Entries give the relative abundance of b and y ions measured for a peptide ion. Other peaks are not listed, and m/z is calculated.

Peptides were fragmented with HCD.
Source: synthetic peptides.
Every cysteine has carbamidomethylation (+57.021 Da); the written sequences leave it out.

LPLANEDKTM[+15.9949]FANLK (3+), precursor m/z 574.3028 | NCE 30
147.11 179 y1
211.14 462 b2
260.20 89 y2
324.23 45 b3
374.24 60 y3
395.27 30 b4
420.72 15 y7^2
445.28 75 y4
484.77 60 y8^2
542.28 104 y9^2
592.35 119 y5
606.80 89 y10^2
663.82 313 y11^2
699.34 999 y12^2
731.36 45 b13^2
739.38 89 y6
755.88 701 y13^2
804.41 462 y14^2
840.43 119 y7
968.52 45 y8
1083.55 15 y9
1212.59 15 y10

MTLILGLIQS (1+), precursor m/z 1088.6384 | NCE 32
106.05 29 y1
233.10 206 b2
234.11 338 y2
346.18 999 b3
347.19 88 y3
459.26 705 b4
572.35 132 b5
629.37 999 b6
630.38 59 y6
742.45 426 b7
855.54 44 b8

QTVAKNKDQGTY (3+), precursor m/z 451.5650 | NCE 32
182.08 999 y1
230.11 40 b2
283.13 130 y2
329.18 20 b3
400.22 10 b4
443.24 40 b8^2
477.24 50 y8^2
512.76 80 y9^2
535.78 30 b10^2
562.29 70 y10^2
586.31 50 b11^2
612.81 50 y11^2
642.36 30 b6
711.33 40 y6
825.37 70 y7
953.47 30 y8
1024.51 20 y9

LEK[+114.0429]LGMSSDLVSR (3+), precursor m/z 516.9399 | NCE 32
175.12 200 y1
237.66 40 y4^2
243.13 280 b2
262.15 460 y2
328.19 40 b5^2
361.22 979 y3
437.23 30 b7^2
474.30 889 y4
485.27 220 b3
589.33 999 y5
598.36 90 b4
653.84 90 y11^2
655.38 180 b5
676.36 839 y6
718.36 40 y12^2
763.39 989 y7
786.42 190 b6
873.45 70 b7
894.43 120 y8
951.46 380 y9
1064.54 140 y10
1075.51 80 b9

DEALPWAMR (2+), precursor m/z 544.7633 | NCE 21
245.08 180 b2
316.11 579 b3
330.67 80 y5^2
377.20 10 y3
387.21 30 y6^2
429.20 230 b4
563.28 20 y4
660.33 999 y5
773.41 90 y6
844.45 150 y7

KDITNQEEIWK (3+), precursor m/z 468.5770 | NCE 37
147.11 420 y1
229.63 20 b4^2
244.13 300 b2
286.66 30 b5^2
333.19 999 y2
357.21 539 b3
446.28 230 y3
458.26 220 b4
572.30 90 b5
575.32 270 y4
700.36 50 b6
704.36 130 y5
832.42 10 y6
958.45 10 b8